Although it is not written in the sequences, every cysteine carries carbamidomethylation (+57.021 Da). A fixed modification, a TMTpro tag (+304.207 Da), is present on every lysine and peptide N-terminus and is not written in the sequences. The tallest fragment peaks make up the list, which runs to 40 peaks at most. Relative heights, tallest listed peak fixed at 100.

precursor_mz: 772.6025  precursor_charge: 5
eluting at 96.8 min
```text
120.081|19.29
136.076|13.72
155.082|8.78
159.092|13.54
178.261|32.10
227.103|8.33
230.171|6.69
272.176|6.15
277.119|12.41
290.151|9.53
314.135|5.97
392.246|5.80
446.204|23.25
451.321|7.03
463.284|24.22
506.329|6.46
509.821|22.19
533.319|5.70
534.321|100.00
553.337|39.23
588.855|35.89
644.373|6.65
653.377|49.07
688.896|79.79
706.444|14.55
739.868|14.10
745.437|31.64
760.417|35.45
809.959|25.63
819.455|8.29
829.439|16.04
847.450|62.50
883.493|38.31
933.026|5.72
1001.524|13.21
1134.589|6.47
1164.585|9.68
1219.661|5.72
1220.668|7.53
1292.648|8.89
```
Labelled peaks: 451.32: y1, 706.44: y4, 509.82: y7^2, 553.34: y8^2, 588.86: y9^2, 653.38: y10^2, 688.90: y11^2, 745.44: y12^2, 809.96: y13^2, 883.49: y14^2, 933.03: y15^2, 1134.59: y20^2, 392.25: b1, 463.28: b2, 534.32: b3, 760.42: b5, 847.45: b6, 1001.52: b8, 1164.59: b9, 1292.65: b10, 644.37: y10-H2O^2, 829.44: b6-H2O, 506.33: a3, 819.46: a6, 155.08: PG internal, 227.10: PE internal, 277.12: FE internal, 314.14: PES internal, 446.20: PGYQ internal, 120.08: F immonium, 136.08: Y immonium, 159.09: W immonium
Call: SAAPESPGYQWLSDGSGVFEIAEASGVRPGTK, almost certain, 99%
Modified residues: only the fixed ones
Chemical formula: C159[13C]14H266N40[15N]4O55
Monoisotopic mass: 3857.9721 Da
Bonds covered: 20 of 31
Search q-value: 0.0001
From protein: Heat shock protein 75 kDa, mitochondrial (Trap1, Q9CQN1)
Protein positions: 223-254
Taxon: Mus musculus
Precursor neutral mass: 3857.976 Da
Residues whose order the peaks leave open: P4-E5, P7-G8, W11-L12, S13-G17, G26-R28, P29-T31

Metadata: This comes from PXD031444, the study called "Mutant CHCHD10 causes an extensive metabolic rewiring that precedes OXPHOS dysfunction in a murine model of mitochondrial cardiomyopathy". The specimen is from Mus musculus. Sample details: material: heart. Protein cleavage by trypsin. Acquired on Orbitrap Fusion Lumos with HCD.